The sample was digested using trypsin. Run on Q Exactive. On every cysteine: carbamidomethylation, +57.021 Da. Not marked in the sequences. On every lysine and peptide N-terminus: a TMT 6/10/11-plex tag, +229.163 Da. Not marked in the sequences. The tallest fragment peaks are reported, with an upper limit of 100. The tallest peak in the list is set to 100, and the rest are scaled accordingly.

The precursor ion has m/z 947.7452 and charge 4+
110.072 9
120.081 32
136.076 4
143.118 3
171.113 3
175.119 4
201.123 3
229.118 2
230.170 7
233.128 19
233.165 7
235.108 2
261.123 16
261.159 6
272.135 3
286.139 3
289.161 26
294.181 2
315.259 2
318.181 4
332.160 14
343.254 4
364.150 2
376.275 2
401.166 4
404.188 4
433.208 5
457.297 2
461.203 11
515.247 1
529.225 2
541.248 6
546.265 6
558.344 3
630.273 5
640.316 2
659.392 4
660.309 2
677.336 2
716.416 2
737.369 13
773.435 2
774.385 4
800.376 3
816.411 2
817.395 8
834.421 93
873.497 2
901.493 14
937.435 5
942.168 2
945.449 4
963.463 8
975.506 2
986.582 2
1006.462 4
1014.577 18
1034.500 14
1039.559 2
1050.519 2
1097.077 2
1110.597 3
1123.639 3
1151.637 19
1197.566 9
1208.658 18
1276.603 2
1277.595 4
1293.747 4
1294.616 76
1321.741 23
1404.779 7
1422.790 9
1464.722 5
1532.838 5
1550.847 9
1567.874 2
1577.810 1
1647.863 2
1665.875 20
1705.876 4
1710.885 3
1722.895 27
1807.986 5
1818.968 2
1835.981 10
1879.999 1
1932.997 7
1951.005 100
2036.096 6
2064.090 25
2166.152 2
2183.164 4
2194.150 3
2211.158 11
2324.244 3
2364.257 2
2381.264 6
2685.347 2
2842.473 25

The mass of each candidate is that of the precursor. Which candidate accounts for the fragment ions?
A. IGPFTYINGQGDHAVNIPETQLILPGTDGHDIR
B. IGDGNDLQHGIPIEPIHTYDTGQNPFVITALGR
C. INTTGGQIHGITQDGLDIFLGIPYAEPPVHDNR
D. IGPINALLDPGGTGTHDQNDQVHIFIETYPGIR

C, INTTGGQIHGITQDGLDIFLGIPYAEPPVHDNR. b and y ion matches: 2 for A, 3 for B, 34 for C and 3 for D.

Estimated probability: 0.99
Peaks accounted for:
110.072,immonium H
120.081,immonium F
136.076,immonium Y
143.118,internal GI-CO
171.113,internal GI
175.119,y1
201.123,internal LD-CO
229.118,internal LD
230.170,intact tag
233.128,internal PY-CO
233.165,internal IF-CO
235.108,internal YA
261.123,internal PY
261.159,internal IF
272.135,y2-NH3
286.139,internal DGL
289.161,y2
294.181,internal PPV
315.259,a1
318.181,internal FLG
332.160,internal PYA
343.254,b1
364.150,internal YAE
401.166,internal DGLD
404.188,y3
457.297,b2
461.203,internal PYAE
541.248,y4
546.265,internal PPVHD
558.344,b3
640.316,y5
659.392,b4
660.309,internal PPVHDN
716.416,b5
737.369,y6
773.435,b6
816.411,y7-H2O
817.395,y7-NH3
834.421,y7
873.497,a7
901.493,b7
945.449,y8-H2O
963.463,y8
986.582,a8
1014.577,b8
1034.500,y9
1097.077,b19-H2O++
1123.639,a9
1151.637,b9
1197.566,y10
1208.658,b10
1276.603,y11-H2O
1277.595,y11-NH3
1293.747,a11
1294.616,y11
1321.741,b11
1404.779,b12-H2O
1422.790,b12
1464.722,y13
1532.838,b13-H2O
1550.847,b13
1577.810,y14
1647.863,b14-H2O
1665.875,b14
1705.876,b15-NH3
1722.895,b15
1807.986,a16
1818.968,b16-NH3
1835.981,b16
1932.997,b17-H2O
1951.005,b17
2036.096,a18
2064.090,b18
2183.164,a19
2194.150,b19-NH3
2211.158,b19
2324.244,b20
2364.257,b21-NH3
2381.264,b21